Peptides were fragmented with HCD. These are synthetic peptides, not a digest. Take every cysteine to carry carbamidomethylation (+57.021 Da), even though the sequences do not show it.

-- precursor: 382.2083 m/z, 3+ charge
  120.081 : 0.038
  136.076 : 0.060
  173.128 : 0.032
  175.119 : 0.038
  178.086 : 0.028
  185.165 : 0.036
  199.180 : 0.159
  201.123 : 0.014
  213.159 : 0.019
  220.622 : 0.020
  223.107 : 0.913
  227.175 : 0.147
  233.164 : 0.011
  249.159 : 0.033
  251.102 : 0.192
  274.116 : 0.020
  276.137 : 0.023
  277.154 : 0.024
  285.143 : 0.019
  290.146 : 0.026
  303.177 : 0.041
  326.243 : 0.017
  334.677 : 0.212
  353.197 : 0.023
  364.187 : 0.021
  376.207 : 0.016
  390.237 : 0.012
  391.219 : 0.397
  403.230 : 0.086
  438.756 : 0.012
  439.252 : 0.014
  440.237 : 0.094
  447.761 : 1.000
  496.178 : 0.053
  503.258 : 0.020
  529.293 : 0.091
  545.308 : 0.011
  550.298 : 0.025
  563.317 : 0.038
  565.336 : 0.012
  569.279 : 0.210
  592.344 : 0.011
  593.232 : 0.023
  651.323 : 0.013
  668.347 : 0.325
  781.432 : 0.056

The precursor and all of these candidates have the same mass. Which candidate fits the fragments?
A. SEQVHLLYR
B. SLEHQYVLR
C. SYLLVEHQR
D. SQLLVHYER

C
b and y ion matches: 2 for A, 3 for B, 14 for C and 2 for D.

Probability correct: 99%
Assignments: 136.08 -> imm(Y), 175.12 -> y1, 185.17 -> int. LV-CO, 199.18 -> int. LL-CO, 213.16 -> int. LV, 220.62 -> y3^2, 223.11 -> a2, 227.18 -> int. LL, 249.16 -> int. YL-CO, 251.10 -> b2, 276.14 -> y4-H2O^2, 277.15 -> int. YL, 285.14 -> y4^2, 303.18 -> y2, 326.24 -> int. LLV, 334.68 -> y5^2, 353.20 -> y8^3, 364.19 -> b3, 376.21 -> precursor-H2O^3, 390.24 -> int. YLL, 391.22 -> y6^2, 438.76 -> y7-H2O^2, 439.25 -> y7-NH3^2, 440.24 -> y3, 447.76 -> y7^2, 529.29 -> y8^2, 569.28 -> y4, 651.32 -> y5-NH3, 668.35 -> y5, 781.43 -> y6